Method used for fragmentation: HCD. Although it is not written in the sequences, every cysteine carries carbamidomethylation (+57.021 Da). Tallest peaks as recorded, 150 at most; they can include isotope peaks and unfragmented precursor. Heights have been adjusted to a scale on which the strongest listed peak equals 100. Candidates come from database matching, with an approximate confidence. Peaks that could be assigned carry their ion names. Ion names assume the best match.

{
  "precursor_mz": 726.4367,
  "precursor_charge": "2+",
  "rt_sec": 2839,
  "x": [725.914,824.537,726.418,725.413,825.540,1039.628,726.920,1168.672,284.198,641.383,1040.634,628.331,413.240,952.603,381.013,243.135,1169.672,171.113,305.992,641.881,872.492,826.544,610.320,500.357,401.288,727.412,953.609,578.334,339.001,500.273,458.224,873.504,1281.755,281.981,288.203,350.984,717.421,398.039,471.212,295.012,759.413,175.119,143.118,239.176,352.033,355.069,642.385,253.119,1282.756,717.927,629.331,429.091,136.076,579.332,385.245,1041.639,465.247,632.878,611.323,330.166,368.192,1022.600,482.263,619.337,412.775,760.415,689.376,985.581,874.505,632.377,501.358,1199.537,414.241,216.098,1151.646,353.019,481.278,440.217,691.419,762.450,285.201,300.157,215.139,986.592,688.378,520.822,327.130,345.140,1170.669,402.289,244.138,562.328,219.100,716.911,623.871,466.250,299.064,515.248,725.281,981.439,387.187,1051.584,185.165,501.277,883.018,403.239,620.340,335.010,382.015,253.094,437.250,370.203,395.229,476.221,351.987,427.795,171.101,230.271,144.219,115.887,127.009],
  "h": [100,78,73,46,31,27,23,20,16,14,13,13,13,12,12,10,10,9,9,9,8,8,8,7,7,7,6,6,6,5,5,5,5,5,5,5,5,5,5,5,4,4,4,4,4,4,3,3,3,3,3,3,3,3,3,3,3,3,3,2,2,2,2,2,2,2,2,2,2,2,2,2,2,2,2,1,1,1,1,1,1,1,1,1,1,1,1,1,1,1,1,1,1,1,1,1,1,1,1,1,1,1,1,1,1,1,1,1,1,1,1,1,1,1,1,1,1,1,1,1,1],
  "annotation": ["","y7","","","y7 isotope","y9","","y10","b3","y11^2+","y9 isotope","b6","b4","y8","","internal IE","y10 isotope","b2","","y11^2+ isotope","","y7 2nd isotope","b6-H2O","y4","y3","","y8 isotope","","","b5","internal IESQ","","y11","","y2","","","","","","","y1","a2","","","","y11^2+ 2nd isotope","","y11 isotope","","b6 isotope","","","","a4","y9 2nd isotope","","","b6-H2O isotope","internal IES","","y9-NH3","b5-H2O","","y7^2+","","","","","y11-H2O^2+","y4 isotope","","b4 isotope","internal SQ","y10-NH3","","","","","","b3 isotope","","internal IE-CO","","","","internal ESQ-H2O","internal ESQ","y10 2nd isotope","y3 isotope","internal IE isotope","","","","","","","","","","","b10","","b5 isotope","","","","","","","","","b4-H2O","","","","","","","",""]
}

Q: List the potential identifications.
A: AVIESQPNIVIIR
Probability: 0.99

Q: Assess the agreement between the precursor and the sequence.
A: m/z (calc) = 726.4327; error = +5.6 ppm.

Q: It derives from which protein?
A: Centromere/kinetochore protein zw10 homolog (ZW10, O43264), residues 264 to 276.

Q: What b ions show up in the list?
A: b2, b3, b4, b5, b6 and b10.